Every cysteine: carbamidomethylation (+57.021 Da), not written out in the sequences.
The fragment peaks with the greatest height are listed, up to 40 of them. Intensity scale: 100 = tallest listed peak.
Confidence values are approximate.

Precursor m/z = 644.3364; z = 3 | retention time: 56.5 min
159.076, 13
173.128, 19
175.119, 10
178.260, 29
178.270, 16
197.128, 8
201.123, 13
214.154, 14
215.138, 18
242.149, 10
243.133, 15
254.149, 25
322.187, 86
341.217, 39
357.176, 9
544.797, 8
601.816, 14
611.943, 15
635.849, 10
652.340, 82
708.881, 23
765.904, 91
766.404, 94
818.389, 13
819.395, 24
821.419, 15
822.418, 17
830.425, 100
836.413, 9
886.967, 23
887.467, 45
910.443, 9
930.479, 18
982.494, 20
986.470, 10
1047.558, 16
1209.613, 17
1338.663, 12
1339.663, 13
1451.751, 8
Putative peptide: ASLENITNLRPVGEDFR
Probability correct: 99%
Could also be: none in contention
Mods: none | Elemental formula: C83H135N25O28 | Theoretical neutral mass: 1929.9908 Da | Precursor mass error: -1.8 ppm | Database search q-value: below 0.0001 | Protein match: CXXC motif containing zinc binding protein (CZIB, A0A096N0W1) | Stretches of unproven order: L9-R10, P11-D15
Marked peaks:
159.076, 13 "b2"
173.128, 19 "internal-SL-CO"
175.119, 10 "y1"
178.260, 29 "?"
178.270, 16 "?"
197.128, 8 "internal-PV"
201.123, 13 "internal-SL"
214.154, 14 "?"
215.138, 18 "internal-IT"
242.149, 10 "?"
243.133, 15 "internal-LE"
254.149, 25 "b3-H2O"
322.187, 86 "y2"
341.217, 39 "?"
357.176, 9 "internal-LEN"
544.797, 8 "y9(2+)"
601.816, 14 "y10(2+)"
611.943, 15 "?"
635.849, 10 "?"
652.340, 82 "y11(2+)"
708.881, 23 "y12(2+)"
765.904, 91 "y13(2+)"
766.404, 94 "y13(2+)+i"
818.389, 13 "?"
819.395, 24 "y7"
821.419, 15 "y14-H2O(2+)"
822.418, 17 "?"
830.425, 100 "y14(2+)"
836.413, 9 "?"
886.967, 23 "y15(2+)"
887.467, 45 "y15(2+)+i"
910.443, 9 "?"
930.479, 18 "y16(2+)"
982.494, 20 "?"
986.470, 10 "?"
1047.558, 16 "?"
1209.613, 17 "?"
1338.663, 12 "?"
1339.663, 13 "?"
1451.751, 8 "?"

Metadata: Experimental condition: organism: Papio (baboon). Cleavage enzyme: trypsin. Acquired on Orbitrap Fusion Lumos with HCD.